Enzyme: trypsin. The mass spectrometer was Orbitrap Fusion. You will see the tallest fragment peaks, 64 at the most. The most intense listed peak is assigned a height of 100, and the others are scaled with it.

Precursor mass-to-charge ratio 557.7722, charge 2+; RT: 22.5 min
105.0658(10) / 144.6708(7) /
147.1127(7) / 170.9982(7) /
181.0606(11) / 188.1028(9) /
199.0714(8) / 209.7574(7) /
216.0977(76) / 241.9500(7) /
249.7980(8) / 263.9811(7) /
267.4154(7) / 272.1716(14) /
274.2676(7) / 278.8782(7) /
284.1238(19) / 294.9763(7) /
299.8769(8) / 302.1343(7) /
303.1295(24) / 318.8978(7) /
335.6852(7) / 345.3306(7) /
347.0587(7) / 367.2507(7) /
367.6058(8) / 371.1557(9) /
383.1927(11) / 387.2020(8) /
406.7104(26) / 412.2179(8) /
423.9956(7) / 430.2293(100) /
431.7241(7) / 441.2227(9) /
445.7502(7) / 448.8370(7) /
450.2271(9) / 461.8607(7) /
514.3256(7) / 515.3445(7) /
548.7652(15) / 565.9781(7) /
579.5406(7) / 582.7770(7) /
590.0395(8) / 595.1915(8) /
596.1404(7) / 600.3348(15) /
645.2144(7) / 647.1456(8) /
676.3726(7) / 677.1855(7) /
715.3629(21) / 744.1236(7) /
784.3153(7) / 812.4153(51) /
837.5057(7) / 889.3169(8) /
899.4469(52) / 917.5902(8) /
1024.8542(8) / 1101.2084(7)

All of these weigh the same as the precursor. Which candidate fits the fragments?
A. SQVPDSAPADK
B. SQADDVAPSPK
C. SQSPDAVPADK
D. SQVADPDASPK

C

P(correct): 99%
Peak annotations:
m/z 430.2293: y(4)
m/z 216.0977: b(2)
m/z 899.4469: y(9)
m/z 812.4153: y(8)
m/z 406.7104: y(8)^2+
m/z 303.1295: b(3)
m/z 715.3629: y(7)
m/z 284.1238: PDA internal
m/z 548.7652: precursor-18^2+
m/z 600.3348: y(6)
m/z 383.1927: PDAV internal
m/z 450.2271: y(9)^2+
m/z 371.1557: SPDA internal
m/z 188.1028: a(2)
m/z 441.2227: y(9)-18^2+
m/z 199.0714: b(2)-17
m/z 412.2179: y(4)-18
m/z 147.1127: y(1)